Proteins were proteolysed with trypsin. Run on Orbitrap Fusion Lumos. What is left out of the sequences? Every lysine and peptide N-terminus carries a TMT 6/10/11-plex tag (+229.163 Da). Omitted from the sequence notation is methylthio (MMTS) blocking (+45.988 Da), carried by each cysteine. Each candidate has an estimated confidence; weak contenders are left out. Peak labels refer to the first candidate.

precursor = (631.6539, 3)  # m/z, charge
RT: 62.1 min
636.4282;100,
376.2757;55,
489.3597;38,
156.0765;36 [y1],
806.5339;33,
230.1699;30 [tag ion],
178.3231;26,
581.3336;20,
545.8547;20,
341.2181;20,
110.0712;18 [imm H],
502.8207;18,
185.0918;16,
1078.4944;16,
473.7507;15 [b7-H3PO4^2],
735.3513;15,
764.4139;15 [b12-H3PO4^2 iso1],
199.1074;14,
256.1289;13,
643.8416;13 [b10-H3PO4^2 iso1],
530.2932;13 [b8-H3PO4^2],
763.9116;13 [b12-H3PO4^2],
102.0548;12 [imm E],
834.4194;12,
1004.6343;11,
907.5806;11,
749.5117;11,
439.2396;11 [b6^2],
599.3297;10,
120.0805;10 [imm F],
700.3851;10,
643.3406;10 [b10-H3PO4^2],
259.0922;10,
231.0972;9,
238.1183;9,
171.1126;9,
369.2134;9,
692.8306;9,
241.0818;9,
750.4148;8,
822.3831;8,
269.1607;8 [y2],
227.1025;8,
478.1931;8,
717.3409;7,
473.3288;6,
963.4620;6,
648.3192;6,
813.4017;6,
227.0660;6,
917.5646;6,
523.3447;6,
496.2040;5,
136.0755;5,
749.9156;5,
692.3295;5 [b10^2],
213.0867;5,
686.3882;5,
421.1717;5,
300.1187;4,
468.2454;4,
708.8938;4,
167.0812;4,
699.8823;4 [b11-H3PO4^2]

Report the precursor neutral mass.
Neutral mass = 3 × (m/z − 1.00728) = 1891.940 Da.

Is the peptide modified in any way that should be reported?
Yes, record phosphorylation on S7.

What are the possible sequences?
TAFGRDS(ph)LPELQLH (confidence 85%); or T(ph)AFGRDSLPELQLH (confidence 15%)

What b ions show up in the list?
b6 and b10.